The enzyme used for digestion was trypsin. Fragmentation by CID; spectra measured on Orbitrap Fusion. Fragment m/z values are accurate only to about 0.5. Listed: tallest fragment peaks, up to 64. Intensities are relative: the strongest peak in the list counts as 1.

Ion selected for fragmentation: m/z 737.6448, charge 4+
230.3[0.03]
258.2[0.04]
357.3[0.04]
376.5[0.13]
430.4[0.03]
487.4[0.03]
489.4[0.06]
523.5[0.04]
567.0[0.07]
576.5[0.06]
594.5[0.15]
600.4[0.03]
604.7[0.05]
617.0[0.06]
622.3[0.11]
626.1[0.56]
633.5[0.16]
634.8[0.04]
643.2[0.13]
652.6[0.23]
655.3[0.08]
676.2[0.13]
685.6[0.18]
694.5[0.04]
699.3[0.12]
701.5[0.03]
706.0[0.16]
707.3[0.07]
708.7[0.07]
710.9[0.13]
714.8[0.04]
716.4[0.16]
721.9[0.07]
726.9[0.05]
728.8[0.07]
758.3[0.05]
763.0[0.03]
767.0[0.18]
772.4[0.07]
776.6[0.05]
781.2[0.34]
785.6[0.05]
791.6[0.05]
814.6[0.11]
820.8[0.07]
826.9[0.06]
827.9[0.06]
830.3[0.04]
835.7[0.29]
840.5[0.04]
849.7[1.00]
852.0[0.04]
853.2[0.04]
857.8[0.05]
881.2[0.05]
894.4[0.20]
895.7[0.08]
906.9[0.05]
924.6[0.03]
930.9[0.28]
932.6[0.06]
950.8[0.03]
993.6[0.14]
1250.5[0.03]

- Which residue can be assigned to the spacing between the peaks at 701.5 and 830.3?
  The distance between the peaks is 128.8, which fits the residue mass of glutamate (E), 129.0.

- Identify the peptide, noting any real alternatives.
  [+229.1629]-SEGTPEK[+229.1629]PLYHPC[+57.0215]VC[+57.0215]TGSIK[+229.1629]
Assignment confidence: 99%

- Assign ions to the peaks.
  y1: 376.5
y2: 489.4
y3: 576.5
y4: 633.5
y6: 894.4
y7: 993.6
y9^2: 626.1
y10^2: 694.5
y13^2: 881.2
b5: 701.5
b6: 830.3
b7^2: 594.5
b8^2: 643.2
b9^2: 699.3
b10^2: 781.2
b11^2: 849.7
b13^3: 652.6
y5-H2O: 716.4
b14^3 or y10-H2O^2: 685.6
y11-H2O^2 or b16-NH3^3: 767.0